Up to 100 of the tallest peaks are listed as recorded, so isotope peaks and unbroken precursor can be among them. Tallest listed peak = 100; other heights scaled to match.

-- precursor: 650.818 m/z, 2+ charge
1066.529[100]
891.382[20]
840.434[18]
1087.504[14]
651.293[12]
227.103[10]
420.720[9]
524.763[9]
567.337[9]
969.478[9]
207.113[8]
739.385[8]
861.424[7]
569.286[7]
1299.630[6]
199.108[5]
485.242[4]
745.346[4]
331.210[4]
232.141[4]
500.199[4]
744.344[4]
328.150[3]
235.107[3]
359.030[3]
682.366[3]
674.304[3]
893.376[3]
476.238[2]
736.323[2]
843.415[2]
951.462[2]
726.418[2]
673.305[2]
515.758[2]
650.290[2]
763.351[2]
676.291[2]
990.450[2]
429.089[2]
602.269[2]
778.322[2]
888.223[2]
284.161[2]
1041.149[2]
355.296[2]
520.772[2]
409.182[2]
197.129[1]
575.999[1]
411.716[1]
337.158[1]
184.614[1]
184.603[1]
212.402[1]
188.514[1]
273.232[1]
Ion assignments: {"199.108": "internal PE-CO", "207.113": "a2", "227.103": "internal PE", "232.141": "y2", "235.107": "b2", "328.150": "internal PET", "331.210": "y3", "409.182": "internal GDHV", "411.716": "y8-H2O++", "420.720": "y8++", "476.238": "y9-H2O++", "485.242": "y9++", "500.199": "internal PETGD", "524.763": "y10-H2O++", "567.337": "y5", "569.286": "y11++", "682.366": "y6", "739.385": "y7", "840.434": "y8", "951.462": "y9-H2O", "969.478": "y9", "1066.529": "y10"}
Proposed peptide: YAPETGDHVVGR, probability 99%
Modified residues: none
Formula: C56H85N17O19
Calculated monoisotopic mass: 1299.6208 Da
Bonds covered: 9 of 11
Organism: Saccharomyces cerevisiae
Measured neutral mass: 1299.621 Da
Order not fixed by the main ion series: H8-V9, G11-R12

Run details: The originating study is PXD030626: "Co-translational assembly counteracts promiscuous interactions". The biological material was derived from Saccharomyces cerevisiae. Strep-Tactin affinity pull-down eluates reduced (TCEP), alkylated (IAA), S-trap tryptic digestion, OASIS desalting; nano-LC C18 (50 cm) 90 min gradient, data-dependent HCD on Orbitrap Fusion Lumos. The sample: material: affinity pull-down eluate. Enzymatic digestion was performed using trypsin. Measurements were performed with Orbitrap Fusion Lumos as the instrument. Multiply charged fragments may be listed at their singly charged m/z, since the data were charge-deconvoluted.